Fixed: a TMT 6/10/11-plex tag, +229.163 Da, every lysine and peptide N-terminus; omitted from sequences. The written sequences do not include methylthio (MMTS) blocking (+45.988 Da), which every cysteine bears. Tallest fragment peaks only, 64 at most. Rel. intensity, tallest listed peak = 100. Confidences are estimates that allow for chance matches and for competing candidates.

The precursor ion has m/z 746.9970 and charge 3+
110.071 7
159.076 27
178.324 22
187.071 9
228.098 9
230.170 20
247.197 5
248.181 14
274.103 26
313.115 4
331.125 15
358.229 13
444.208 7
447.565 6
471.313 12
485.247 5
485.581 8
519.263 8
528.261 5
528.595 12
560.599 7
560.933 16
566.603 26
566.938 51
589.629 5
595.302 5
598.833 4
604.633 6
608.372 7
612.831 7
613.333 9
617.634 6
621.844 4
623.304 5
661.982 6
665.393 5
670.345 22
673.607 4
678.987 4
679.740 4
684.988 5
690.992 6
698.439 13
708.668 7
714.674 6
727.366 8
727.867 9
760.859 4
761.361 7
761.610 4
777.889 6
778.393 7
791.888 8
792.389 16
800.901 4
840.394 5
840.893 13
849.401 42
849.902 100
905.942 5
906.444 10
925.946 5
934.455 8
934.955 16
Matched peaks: 358.229 (b(1) +Q), 471.313 (b(2) +L), 608.372 (b(3) +H), 665.393 (b(4) +G), 612.831 (b(8)^2), 670.345 (b(9)^2 +D), 727.366 (b(10)^2 +N), 791.888 (b(11)^2 +E), 849.401 (b(12)^2 +D), 905.942 (b(13)^2 +L), 934.455 (b(14)^2 +G), 159.076 (y(2)-H3PO4), 274.103 (y(3)-H3PO4), 331.125 (y(4)-H3PO4), 444.208 (y(5)-H3PO4), 840.394 (b(12)-H2O^2), 840.893 (b(12)-NH3^2), 925.946 (b(14)-NH3^2), 110.071 (imm. H), 230.170 (whole tag), 613.333 (b(8)^2 M+1), 727.867 (b(10)^2 M+1), 906.444 (b(13)^2 M+1), 934.955 (b(14)^2 M+1)
Putative peptide: QLHGHREHDNEDLGDS[Phospho]A
Match probability: 0.99
PTMs: phosphorylation on S16
Elemental formula: C85[13C]4H137N29[15N]O36P
Calculated monoisotopic mass: 2237.9654 Da
Precursor mass error: +1.7 ppm
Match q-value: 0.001
From protein: Histidine rich calcium binding protein (Hrc, G5E8J6)
Location: 114-130
Organism: Mus musculus
Neutral mass: 2237.969 Da
Termini: one end was not made by the enzyme
Order not fixed by the main ion series: H5-H8, D15-A17

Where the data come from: Organism(s): Mus musculus. The sample: strain: C57BL/6J; material: quadriceps muscle; extract: TiO2 phosphopeptide enrichment (acetyl-lysine flow-through); sex: male; mixed groups: young, aged, aged + Corylin, pooled reference. Protease used: trypsin. Spectrometer: Orbitrap Fusion Lumos.